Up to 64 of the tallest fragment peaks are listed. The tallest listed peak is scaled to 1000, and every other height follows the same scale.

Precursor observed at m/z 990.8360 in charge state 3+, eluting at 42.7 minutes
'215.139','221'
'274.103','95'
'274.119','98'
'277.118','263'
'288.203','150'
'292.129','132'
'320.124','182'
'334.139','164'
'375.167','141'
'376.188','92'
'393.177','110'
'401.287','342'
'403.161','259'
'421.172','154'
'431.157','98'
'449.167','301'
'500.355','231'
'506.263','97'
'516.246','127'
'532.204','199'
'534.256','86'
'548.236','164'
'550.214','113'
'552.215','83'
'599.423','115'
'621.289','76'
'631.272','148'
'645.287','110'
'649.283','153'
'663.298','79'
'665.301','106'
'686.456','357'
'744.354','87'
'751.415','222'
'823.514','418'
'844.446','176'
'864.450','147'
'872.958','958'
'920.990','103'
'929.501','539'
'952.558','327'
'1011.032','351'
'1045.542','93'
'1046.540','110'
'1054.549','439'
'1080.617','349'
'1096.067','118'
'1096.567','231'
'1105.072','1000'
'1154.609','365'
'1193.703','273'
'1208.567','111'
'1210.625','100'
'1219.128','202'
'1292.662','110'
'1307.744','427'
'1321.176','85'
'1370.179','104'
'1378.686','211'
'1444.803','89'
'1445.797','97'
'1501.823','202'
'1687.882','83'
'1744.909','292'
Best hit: LTN[Deamidated]GFEVTSYIGGEGHNLQEHSVVLIR
Conf.: 99%
Modifications: deamidation on N3 | Formula: C131H204N36O43 | Monoisotopic mass: 2969.4883 Da | Backbone bonds with an ion: 23 of 26 | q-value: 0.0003 | From protein: Small ribosomal subunit protein uS12 (rpsL, B6EPR5) | Residues: 57-83 | Measured neutral mass: 2969.486 Da
Peak labels: 288.203 [y2] | 401.287 [y3] | 500.355 [y4] | 599.423 [y5] | 686.456 [y6] | 823.514 [y7] | 952.558 [y8] | 1080.617 [y9] | 1193.703 [y10] | 1307.744 [y11] | 1444.803 [y12] | 1501.823 [y13] | 751.415 [y13^2] | 1687.882 [y15] | 844.446 [y15^2] | 1744.909 [y16] | 872.958 [y16^2] | 929.501 [y17^2] | 1011.032 [y18^2] | 1054.549 [y19^2] | 1105.072 [y20^2] | 1154.609 [y21^2] | 1219.128 [y22^2] | 1292.662 [y23^2] | 1321.176 [y24^2] | 1378.686 [y25^2] | 215.139 [b2] | 534.256 [b5] | 663.298 [b6] | 864.450 [y16-17^2] | 920.990 [y17-17^2] | 1045.542 [y19-18^2] | 1096.067 [y20-18^2] | 1096.567 [y20-17^2] | 1210.625 [y22-17^2] | 1370.179 [y25-17^2] | 516.246 [b5-18] | 645.287 [b6-18] | 744.354 [b7-18] | 506.263 [a5] | 274.103 [int(TN[Deamidated]G)] | 277.118 [int(FE)] | 320.124 [int(N[Deamidated]GF)] | 334.139 [int(GFE)] | 376.188 [int(FEV)] | 421.172 [int(TN[Deamidated]GF)] | 449.167 [int(N[Deamidated]GFE)] | 1445.797 [y12+i]

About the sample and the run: This sample is of Aliivibrio salmonicida LFI1238 origin. Experimental condition: strain: LFI1238; medium: minimal medium with 1% beta-chitin as sole carbon source; time: mid-exponential phase. Protease used: trypsin. The peptide ions were fragmented by HCD; the mass spectrometer was Q Exactive.